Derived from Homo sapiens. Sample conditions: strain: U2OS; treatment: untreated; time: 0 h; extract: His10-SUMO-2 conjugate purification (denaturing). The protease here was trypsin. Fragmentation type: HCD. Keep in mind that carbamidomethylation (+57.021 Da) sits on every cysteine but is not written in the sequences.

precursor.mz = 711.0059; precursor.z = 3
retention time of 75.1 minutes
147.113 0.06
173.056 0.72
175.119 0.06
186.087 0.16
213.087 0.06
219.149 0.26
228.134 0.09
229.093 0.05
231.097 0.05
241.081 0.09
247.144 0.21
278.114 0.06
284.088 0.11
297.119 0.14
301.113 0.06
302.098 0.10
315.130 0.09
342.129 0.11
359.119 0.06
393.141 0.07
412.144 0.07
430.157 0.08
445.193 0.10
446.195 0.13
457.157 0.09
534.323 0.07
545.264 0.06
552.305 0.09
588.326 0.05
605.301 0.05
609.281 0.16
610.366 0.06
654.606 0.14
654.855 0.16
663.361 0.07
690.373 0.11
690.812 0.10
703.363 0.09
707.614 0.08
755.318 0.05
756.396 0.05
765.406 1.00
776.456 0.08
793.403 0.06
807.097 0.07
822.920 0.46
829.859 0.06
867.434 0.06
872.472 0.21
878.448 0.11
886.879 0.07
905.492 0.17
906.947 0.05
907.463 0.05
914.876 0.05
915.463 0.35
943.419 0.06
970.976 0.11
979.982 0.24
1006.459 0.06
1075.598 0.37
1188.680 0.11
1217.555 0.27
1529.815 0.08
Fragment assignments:
  147.113 y1 +K
  534.323 y5
  663.361 y6 +E
  776.456 y7 +L
  905.492 y8 +E
  1075.598 y10 +GI
  1188.680 y11 +I
  1529.815 y14 +PDE
  765.406 y14^2
  822.920 y15^2 +D
  915.463 y17^2 +GQ
  979.982 y18^2 +E
  173.056 b1 +(carb)-E
  302.098 b2 +E
  359.119 b3 +G
  756.396 y14-H2O^2
  906.947 y17-NH3^2
  970.976 y18-H2O^2
  284.088 b2-H2O
  186.087 internal-GQ
  213.087 internal-DP
  297.119 internal-EGQ-H2O
  301.113 internal-GQD
  315.130 internal-EGQ
  342.129 internal-PDE
  430.157 internal-EGQD
  457.157 internal-DPDE
Possible identities: {"(carb)-EEGQDPDEIGIELEATSKK": "confident"}
Modifications: carbamylation on the N-terminus; Molecular formula: C88H143N23O38; Monoisotopic mass: 2129.9964 Da; Precursor mass error: -0.3 ppm; Bond coverage: 12 of 18; Measured neutral mass: 2129.996 Da; Order not shown by the fragments: P6-E8, G10-I11, A15-K18